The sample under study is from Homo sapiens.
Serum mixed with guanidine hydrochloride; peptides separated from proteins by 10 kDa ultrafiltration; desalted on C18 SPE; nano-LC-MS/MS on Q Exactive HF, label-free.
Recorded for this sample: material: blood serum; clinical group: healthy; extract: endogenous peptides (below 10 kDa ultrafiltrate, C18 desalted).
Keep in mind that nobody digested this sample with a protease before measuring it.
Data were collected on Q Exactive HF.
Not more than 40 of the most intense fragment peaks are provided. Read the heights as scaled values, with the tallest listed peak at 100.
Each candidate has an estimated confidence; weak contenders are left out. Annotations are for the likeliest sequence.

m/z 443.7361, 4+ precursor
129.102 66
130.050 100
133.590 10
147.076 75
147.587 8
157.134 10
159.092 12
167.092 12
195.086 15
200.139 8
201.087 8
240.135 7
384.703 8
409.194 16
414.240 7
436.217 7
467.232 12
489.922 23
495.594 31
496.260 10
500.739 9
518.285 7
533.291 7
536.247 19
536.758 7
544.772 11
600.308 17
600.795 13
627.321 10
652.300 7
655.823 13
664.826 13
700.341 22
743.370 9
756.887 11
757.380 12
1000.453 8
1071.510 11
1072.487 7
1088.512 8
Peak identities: 147.076 = y1+ +Q, 414.240 = b3+ +KER, 436.217 = b7++, 1000.453 = b8+ +E, 500.739 = b8++, 1071.510 = b9+ +A, 536.247 = b9++, 600.308 = b10++ +K, 664.826 = b11++ +E, 700.341 = b12++ +A, 467.232 = b12+++, 756.887 = b13++ +L, 130.050 = y1-NH3+, 240.135 = b2-H2O+, 655.823 = b11-H2O++, 200.139 = AK internal, 201.087 = EA internal
Suggested sequence: KERQEAEEAKEALLQ
Posterior probability: 99%
Modified residues: none | Molecular formula: C74H126N22O28 | Monoisotopic mass: 1770.9112 Da | Mass error: +2.3 ppm | Cleavages seen: 9 of 14 | Residues the ladder does not order: K1-R3, Q4-E7